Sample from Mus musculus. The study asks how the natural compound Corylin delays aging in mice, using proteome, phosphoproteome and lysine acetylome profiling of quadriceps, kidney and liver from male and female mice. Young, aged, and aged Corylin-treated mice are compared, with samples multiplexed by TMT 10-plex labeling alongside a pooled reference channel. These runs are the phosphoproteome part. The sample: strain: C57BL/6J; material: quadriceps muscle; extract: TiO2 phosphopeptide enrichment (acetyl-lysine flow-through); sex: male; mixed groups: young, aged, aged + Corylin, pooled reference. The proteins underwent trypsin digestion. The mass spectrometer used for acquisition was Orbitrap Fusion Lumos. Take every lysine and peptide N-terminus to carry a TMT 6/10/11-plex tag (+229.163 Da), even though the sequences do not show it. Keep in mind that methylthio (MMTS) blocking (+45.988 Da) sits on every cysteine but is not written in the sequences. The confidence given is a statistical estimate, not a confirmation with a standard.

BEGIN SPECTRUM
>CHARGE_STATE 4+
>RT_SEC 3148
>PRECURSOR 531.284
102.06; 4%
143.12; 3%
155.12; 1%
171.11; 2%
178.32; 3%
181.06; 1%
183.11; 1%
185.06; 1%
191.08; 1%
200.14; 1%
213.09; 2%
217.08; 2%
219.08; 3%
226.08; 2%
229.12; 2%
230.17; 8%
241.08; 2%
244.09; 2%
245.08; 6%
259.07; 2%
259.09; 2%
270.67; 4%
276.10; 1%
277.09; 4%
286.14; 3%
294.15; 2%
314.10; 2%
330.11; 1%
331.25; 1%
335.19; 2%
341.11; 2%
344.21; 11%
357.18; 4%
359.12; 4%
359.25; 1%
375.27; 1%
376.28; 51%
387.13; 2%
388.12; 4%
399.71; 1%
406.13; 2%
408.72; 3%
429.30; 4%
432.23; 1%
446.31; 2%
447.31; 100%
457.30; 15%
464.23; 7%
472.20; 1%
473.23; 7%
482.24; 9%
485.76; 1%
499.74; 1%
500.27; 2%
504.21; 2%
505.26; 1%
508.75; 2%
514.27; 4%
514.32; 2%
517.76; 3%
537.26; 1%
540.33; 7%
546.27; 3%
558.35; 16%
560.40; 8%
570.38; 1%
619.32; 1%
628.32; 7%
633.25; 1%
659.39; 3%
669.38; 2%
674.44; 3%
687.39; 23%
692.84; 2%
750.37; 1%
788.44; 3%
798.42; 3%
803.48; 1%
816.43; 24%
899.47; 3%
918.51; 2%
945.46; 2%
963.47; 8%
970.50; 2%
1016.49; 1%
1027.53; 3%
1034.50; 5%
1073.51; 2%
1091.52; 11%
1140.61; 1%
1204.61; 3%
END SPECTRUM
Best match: NLTEEM[Oxidation]AGLDENIAK [almost certain]
Mods: oxidation on M6 | Explained intensity: 80% | Bond coverage: 14 of 14 | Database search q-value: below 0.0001 | Neutral mass: 2121.107 Da | Residues the ladder does not order: none
Fragment annotation:
* 447.31 = y2
* 376.28 = y1
* 816.43 = b5
* 687.39 = b4
* 558.35 = b3
* 457.30 = b2
* 344.21 = b1
* 1091.52 = b8
* 560.40 = y3
* 230.17 = whole tag
* 963.47 = b6
* 540.33 = b3-H2O
* 245.08 = DE internal
* 1034.50 = b7
* 357.18 = ENI internal
* 102.06 = immonium E
* 277.09 = EM[Oxidation] internal
* 359.12 = DEN internal
* 429.30 = a2
* 388.12 = EEM[Oxidation]-H2O internal
* 1027.53 = b8-CH4SO
* 674.44 = y4
* 286.14 = GLD internal
* 899.47 = b6-CH4SO
* 788.44 = a5
* 1204.61 = b9
* 659.39 = a4
* 143.12 = GL-CO internal
* 219.08 = M[Oxidation]A internal
* 798.42 = b5-H2O
* 970.50 = b7-CH4SO
* 217.08 = DE-CO internal
* 406.13 = EEM[Oxidation] internal
* 229.12 = LD internal
* 259.07 = EM[Oxidation]-H2O internal
* 669.38 = b4-H2O
* 341.11 = DEN-H2O internal
* 226.08 = EN-H2O internal
* 244.09 = EN internal
* 1073.51 = b8-H2O
* 259.09 = EE internal
* 945.46 = b6-H2O
* 241.08 = EE-H2O internal
* 918.51 = y6
* 171.11 = GL internal
* 276.10 = M[Oxidation]AG internal
* 803.48 = y5
* 191.08 = M[Oxidation]A-CO internal
* 472.20 = LDEN internal
* 1016.49 = b7-H2O
* 1140.61 = b9-CH4SO
* 359.25 = y1-NH3